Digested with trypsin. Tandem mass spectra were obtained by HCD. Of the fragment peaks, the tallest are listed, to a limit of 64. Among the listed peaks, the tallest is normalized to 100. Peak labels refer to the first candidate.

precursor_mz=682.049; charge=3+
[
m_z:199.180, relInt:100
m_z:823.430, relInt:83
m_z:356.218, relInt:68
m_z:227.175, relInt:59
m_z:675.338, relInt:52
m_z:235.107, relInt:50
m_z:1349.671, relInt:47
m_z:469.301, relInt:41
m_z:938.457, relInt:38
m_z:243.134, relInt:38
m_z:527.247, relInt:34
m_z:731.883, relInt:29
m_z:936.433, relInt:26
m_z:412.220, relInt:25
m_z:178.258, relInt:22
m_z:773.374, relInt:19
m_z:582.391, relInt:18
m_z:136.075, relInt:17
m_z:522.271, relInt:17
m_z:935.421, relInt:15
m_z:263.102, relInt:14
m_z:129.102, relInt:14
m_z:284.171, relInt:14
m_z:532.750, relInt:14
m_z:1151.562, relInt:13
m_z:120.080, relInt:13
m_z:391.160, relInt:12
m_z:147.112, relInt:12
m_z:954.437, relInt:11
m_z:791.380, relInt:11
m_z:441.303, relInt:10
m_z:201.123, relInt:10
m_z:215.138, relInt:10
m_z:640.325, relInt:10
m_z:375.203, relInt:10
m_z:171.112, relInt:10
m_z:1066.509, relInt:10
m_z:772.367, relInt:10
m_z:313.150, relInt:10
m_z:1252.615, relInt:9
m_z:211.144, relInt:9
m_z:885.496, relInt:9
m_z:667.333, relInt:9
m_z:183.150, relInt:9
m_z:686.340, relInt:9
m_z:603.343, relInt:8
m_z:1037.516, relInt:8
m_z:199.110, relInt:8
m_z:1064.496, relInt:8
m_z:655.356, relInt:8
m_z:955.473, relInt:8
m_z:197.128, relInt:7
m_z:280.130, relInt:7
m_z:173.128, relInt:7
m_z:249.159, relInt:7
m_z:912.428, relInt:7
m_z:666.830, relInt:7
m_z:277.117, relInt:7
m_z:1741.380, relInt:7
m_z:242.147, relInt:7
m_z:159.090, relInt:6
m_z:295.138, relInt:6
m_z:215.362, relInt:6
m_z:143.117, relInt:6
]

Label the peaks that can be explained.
[(129.102, "y1-H2O"), (147.112, "y1"), (171.112, "int. PT-CO"), (183.150, "int. LP-CO"), (199.110, "int. PT"), (199.180, "a2"), (211.144, "int. LP"), (215.138, "int. IE-CO"), (227.175, "b2"), (243.134, "int. IE"), (284.171, "y2"), (295.138, "int. PTN-H2O"), (313.150, "int. PTN"), (356.218, "b3"), (412.220, "y7^2"), (441.303, "a4"), (469.301, "b4"), (527.247, "int. PTNVD"), (582.391, "b5"), (666.830, "y12-NH3^2"), (667.333, "y12-NH3^2+i"), (675.338, "y12^2"), (731.883, "y13^2"), (823.430, "y7"), (938.457, "y8"), (1037.516, "y9"), (1151.562, "y10"), (1252.615, "y11"), (1349.671, "y12")]

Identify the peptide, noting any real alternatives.
- IIELILPTNVDPEAELHK 0.99